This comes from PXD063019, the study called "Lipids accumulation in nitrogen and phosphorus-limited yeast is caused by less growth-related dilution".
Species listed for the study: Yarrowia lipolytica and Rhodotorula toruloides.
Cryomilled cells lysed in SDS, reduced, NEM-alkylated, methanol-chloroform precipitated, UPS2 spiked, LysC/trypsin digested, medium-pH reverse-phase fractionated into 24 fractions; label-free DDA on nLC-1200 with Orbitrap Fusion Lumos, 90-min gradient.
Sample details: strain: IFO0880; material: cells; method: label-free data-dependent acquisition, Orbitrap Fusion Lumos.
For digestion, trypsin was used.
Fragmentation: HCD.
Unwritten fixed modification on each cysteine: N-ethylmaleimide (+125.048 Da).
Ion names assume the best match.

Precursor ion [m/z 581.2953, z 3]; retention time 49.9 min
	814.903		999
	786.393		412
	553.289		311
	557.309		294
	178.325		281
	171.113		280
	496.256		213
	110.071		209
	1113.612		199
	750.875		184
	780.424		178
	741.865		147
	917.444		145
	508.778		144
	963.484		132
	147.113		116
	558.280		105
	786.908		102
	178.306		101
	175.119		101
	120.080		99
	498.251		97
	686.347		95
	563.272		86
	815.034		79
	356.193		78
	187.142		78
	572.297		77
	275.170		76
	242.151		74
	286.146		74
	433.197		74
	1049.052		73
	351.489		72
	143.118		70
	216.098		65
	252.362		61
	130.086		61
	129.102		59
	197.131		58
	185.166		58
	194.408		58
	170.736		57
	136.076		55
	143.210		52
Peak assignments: [(110.07, "imm. H"), (120.08, "imm. F"), (129.10, "y1-H2O"), (130.09, "y1-NH3"), (143.12, "a2"), (147.11, "y1"), (171.11, "b2"), (242.15, "b3"), (275.17, "y2"), (508.78, "y9 2+"), (557.31, "y10 2+"), (686.35, "y12 2+"), (741.87, "y13-H2O 2+"), (750.88, "y13 2+"), (780.42, "y7"), (786.39, "y14 2+"), (814.90, "y15 2+"), (1113.61, "y10")]
Match: LGAEEEPHVSSAFLQK, 99%
PTMs: none
Theoretical neutral mass: 1740.8683 Da
Mass error: -2.4 ppm
Backbone bonds with an ion: 9 of 15
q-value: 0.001
Neutral mass: 1740.864 Da